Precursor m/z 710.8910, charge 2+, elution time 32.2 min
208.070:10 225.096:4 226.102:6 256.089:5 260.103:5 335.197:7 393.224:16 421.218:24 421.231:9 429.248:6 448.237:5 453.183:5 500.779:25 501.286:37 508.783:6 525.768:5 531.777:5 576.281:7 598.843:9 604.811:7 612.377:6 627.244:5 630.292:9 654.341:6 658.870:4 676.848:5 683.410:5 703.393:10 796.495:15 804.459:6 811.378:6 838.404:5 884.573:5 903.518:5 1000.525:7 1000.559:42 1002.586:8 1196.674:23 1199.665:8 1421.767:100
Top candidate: SHPVPTVGVVC(+57.02)LR (0.90)
Modifications: carbamidomethylation on C11
Elemental formula: C62H105N19O17S
Error: +1.3 ppm
Protein: ADP-ribose pyrophosphatase, nudix family (CCNA_03493, A0A0H3CCE5)
Position in protein: 2-14
Species: Caulobacter vibrioides
Assigned peaks: y3 = 448.237, y6 = 703.393, y8 = 903.518, y9 = 1000.559, y9^2 = 500.779, y11 = 1196.674, y11^2 = 598.843, b2 = 225.096, b4 = 421.218, y7-17^2 = 393.224, y12-17^2 = 658.870

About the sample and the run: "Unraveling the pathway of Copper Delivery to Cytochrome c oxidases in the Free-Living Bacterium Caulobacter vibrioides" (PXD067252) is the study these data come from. The biological source of the sample is Caulobacter vibrioides NA1000. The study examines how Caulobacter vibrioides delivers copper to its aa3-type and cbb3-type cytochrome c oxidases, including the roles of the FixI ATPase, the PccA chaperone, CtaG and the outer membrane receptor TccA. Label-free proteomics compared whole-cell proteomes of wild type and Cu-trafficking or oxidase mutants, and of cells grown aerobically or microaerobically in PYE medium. Digest: trypsin. Spectra were acquired on timsTOF Pro.